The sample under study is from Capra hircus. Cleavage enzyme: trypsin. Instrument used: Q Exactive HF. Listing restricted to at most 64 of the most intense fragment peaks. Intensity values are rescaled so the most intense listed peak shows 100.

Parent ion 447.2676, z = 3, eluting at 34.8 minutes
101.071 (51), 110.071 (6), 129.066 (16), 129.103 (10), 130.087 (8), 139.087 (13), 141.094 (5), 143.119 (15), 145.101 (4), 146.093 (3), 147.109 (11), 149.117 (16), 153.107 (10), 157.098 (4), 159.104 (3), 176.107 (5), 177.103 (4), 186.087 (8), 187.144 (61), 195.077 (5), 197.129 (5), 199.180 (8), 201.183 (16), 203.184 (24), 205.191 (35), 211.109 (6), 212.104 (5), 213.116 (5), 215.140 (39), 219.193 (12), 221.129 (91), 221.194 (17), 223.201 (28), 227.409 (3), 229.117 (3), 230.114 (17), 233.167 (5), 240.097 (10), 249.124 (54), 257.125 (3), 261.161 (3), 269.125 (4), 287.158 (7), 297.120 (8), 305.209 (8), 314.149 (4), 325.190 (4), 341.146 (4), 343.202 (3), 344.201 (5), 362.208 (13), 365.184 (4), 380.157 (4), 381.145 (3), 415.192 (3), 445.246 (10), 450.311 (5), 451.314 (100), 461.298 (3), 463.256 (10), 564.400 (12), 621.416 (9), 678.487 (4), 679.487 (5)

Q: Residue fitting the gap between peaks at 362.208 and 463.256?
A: It works out to 101.048, which fits threonine (T) (residue mass 101.048).

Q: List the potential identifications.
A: TFITQQGIK[iTRAQ8plex] 0.99

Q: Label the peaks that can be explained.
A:
101.071  Q immonium
221.129  a2
249.124  b2
344.201  b3-H2O
362.208  b3
415.192  int(TQQG)
445.246  b4-H2O
451.314  y1
463.256  b4
564.400  y2
621.416  y3